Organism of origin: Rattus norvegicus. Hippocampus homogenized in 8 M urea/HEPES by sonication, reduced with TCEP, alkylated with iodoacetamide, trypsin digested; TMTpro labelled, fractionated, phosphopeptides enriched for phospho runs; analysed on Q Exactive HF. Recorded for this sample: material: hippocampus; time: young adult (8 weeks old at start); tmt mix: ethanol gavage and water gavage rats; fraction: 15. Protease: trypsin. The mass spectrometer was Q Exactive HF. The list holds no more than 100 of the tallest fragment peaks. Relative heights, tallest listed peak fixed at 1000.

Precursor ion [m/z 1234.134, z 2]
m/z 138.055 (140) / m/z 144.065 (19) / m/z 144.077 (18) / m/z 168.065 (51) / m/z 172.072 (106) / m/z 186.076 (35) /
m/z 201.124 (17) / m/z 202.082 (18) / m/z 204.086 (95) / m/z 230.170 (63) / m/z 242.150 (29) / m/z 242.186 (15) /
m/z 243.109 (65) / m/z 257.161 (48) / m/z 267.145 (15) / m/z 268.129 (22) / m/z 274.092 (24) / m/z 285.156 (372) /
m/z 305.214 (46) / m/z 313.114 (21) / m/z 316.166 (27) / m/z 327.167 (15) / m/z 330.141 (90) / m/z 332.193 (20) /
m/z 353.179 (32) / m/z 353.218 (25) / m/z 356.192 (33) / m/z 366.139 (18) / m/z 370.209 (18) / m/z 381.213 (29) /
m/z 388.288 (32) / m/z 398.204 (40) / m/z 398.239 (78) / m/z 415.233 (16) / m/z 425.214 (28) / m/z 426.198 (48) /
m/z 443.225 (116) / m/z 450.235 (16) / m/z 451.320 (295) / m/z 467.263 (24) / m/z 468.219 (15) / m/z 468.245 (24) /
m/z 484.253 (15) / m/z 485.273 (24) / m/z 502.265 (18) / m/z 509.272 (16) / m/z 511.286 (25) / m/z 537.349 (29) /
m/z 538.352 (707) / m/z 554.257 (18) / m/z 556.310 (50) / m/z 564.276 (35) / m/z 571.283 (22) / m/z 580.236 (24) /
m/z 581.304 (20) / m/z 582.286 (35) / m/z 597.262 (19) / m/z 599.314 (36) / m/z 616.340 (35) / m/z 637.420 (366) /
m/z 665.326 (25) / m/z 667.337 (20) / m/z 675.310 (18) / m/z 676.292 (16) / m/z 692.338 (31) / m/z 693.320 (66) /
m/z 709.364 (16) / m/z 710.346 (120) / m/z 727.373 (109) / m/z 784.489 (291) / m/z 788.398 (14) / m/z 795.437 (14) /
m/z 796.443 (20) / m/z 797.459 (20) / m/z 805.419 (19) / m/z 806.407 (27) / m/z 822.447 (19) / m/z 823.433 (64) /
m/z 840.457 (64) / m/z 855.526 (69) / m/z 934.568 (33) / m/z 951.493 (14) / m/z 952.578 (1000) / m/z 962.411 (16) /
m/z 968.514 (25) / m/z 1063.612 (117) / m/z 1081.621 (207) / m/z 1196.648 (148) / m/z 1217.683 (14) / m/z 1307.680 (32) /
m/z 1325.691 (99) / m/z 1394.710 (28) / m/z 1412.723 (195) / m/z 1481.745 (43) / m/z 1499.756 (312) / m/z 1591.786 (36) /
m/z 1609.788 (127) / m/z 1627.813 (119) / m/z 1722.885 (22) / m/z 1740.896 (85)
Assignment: NGLLSNQLQSSEDEPAFVSK(tmtpro)
Probability: 0.99
Not ruled out: none close
Modified residues: a TMTpro tag on K20; Calculated mass: 2466.2563 Da; Matched intensity: 82%; Bonds covered: 18 of 19; Taxon: Rattus norvegicus; Order taken from the database: N1-G2
Annotated peaks: 952.578 (y6), 538.352 (y2), 285.156 (b3), 637.420 (y3), 1499.756 (y11), 451.320 (y1), 784.489 (y4), 1081.621 (y7), 1412.723 (y10), 1196.648 (y8), 1609.788 (y12-H2O), 710.346 (b7-NH3), 1627.813 (y12), 1063.612 (y7-H2O), 443.225 (internal LSNQ), 727.373 (b7), 172.072 (b2), 1325.691 (y9), 330.141 (internal SNQ), 1740.896 (y13), 398.239 (b4), 855.526 (y5), 243.109 (internal NQ), 823.433 (b8-NH3), 840.457 (b8), 257.161 (a3), 305.214 (cleaved tag), 1481.745 (y11-H2O), 599.314 (b6), 582.286 (b6-NH3), 934.568 (y6-H2O), 356.192 (internal NQL), 1307.680 (y9-H2O), 381.213 (b4-NH3), 242.150 (internal QL), 1394.710 (y10-H2O), 316.166 (internal PAF), 968.514 (b9), 468.245 (b5-NH3), 485.273 (b5), 467.263 (b5-H2O), 268.129 (b3-NH3), 1722.885 (y13-H2O), 581.304 (b6-H2O), 822.447 (b8-H2O), 202.082 (internal SN), 502.265 (internal PAFVS), 144.077 (a2), 370.209 (internal QLQ), 201.124 (internal LS), 709.364 (b7-H2O), 415.233 (internal PAFV), 267.145 (b3-H2O), 484.253 (internal NQLQ), 951.493 (b9-NH3)